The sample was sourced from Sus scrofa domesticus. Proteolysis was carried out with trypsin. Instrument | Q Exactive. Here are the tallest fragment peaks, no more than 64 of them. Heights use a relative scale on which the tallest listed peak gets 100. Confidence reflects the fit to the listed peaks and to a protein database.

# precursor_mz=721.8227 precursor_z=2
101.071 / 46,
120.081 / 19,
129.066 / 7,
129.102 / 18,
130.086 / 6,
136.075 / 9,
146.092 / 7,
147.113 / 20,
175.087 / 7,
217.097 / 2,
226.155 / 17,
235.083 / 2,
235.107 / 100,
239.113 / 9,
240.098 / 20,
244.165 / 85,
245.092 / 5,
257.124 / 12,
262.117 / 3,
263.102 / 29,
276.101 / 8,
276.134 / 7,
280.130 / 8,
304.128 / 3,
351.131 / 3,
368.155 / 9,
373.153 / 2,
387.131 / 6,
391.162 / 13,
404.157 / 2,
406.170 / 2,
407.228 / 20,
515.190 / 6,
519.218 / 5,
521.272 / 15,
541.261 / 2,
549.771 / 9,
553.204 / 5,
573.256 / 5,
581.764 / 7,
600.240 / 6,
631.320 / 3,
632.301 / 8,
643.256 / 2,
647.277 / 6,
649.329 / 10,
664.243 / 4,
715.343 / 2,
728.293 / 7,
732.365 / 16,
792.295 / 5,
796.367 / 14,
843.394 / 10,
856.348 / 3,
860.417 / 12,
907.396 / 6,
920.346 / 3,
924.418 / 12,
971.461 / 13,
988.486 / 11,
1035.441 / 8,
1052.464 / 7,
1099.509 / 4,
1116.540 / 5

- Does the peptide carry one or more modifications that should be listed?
  Yes. To be listed: oxidation on M6.

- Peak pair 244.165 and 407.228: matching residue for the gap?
  The residue mass of tyrosine (Y) is 163.063, which matches the gap of 163.063.

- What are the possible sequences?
  1) DFQQQM[+15.9949]QNYPK - 99%

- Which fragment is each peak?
  101.07 = immonium Q, 120.08 = immonium F, 129.10 = y1-H2O, 130.09 = y1-NH3, 136.08 = immonium Y, 147.11 = y1, 226.16 = y2-H2O, 235.11 = a2, 244.17 = y2, 245.09 = b2-H2O, 257.12 = internal QQ, 263.10 = b2, 276.10 = internal QM[+15.9949], 276.13 = internal FQ, 373.15 = b3-H2O, 391.16 = b3, 404.16 = internal QQM[+15.9949], 406.17 = internal QNY, 407.23 = y3, 519.22 = b4, 521.27 = y4, 553.20 = internal M[+15.9949]QNY, 632.30 = y5-NH3, 647.28 = b5, 649.33 = y5, 732.37 = y6-CH4SO, 796.37 = y6, 907.40 = y7-NH3, 924.42 = y7, 988.49 = y8-CH4SO, 1116.54 = y9-CH4SO

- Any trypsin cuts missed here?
  No, none.

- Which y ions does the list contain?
  y1, y2, y3, y4, y5, y6 and y7.

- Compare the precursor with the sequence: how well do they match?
  Compared with the calculated m/z (721.8221), the error amounts to +0.9 ppm.